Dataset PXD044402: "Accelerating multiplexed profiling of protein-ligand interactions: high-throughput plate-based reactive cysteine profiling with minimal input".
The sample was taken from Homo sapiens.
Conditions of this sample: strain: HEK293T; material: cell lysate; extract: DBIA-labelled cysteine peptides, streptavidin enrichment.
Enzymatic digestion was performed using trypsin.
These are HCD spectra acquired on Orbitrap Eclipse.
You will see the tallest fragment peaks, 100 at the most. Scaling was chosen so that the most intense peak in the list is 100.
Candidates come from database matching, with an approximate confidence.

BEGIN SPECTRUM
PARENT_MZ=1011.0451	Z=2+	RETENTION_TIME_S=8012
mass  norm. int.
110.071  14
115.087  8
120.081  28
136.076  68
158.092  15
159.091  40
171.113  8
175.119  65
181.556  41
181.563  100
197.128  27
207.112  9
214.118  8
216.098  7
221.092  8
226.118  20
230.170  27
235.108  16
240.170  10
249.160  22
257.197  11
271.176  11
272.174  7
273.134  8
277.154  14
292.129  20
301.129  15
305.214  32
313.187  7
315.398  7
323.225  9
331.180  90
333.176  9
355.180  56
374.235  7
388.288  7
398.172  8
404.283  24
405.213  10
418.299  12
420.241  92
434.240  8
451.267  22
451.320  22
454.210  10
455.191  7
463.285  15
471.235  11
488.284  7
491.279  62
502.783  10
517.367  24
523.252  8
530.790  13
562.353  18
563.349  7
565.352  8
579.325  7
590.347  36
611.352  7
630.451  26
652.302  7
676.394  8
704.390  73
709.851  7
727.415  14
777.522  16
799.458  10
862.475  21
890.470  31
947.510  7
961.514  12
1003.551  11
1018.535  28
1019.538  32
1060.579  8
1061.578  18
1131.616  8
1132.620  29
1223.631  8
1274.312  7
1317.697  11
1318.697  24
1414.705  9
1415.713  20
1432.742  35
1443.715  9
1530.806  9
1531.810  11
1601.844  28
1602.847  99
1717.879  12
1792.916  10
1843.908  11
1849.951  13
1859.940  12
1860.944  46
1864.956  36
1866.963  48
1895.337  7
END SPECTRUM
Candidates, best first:
- [TMTpro]-DAVNWLGYAYLYIR (0.99)
Mass error: +0.7 ppm
Backbone bonds with an ion: 11 of 13
Source protein: U5 small nuclear ribonucleoprotein 200 kDa helicase (SNRNP200, O75643)
Protein's organism: Homo sapiens
Neutral mass: 2020.076 Da
Stretches of unproven order: Y10-L11, Y12-I13
Annotated peaks: {"136.08": "imm. Y", "158.09": "y1-NH3", "159.09": "imm. W", "175.12": "y1", "271.18": "y2-NH3", "292.13": "internal GYA", "305.21": "cleaved tag", "398.17": "internal YAY", "405.21": "internal LGYA", "420.24": "b1", "434.24": "y3-NH3", "451.27": "y3", "455.19": "internal GYAY", "463.29": "a2", "471.24": "internal AVNW", "491.28": "b2", "562.35": "a3", "590.35": "b3", "676.39": "a4", "704.39": "b4", "727.42": "y5", "862.48": "a5", "890.47": "b5", "961.51": "y7", "1003.55": "b6", "1018.54": "y8", "1019.54": "y8 M+1", "1060.58": "b7", "1131.62": "y9", "1223.63": "b8", "1317.70": "y10", "1414.71": "y11-NH3", "1530.81": "y12", "1531.81": "y12 M+1", "1601.84": "y13"}